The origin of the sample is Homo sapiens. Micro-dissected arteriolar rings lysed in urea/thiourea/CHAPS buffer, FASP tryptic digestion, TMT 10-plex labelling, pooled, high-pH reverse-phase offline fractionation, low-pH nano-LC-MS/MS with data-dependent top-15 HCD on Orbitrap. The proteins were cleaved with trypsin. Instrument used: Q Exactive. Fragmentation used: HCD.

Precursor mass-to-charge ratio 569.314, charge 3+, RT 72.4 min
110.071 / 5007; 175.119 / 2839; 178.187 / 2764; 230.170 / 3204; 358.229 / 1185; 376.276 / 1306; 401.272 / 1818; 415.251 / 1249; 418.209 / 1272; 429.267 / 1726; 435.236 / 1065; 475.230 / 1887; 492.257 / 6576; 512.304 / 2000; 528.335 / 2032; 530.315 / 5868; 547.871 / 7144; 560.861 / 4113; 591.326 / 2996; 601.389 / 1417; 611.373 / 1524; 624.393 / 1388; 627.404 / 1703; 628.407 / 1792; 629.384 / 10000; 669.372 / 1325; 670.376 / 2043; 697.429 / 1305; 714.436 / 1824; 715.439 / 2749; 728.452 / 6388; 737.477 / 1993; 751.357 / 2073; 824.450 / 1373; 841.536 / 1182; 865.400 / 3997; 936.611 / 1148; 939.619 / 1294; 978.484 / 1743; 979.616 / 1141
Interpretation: (tmt)-QATVVLNC(cam)VGPYR, probability 0.99
Modifications: a TMT 6/10/11-plex tag on the N-terminus and carbamidomethylation on C8
Molecular formula: C72[13C]4H125N20[15N]O21S
Bond coverage: 11 of 12
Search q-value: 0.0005
Organism: Homo sapiens
Order not fixed by the main ion series: P11-Y12
Fragment ions: {"175.119": "y1", "230.170": "tag ion", "358.229": "b1", "401.272": "a2", "418.209": "y3-NH3", "429.267": "b2", "435.236": "y3", "475.230": "y4-NH3", "492.257": "y4", "512.304": "b3-H2O", "530.315": "b3", "591.326": "y5", "601.389": "a4", "611.373": "b4-H2O", "629.384": "b4", "728.452": "b5", "751.357": "y6", "841.536": "b6", "865.400": "y7", "978.484": "y8"}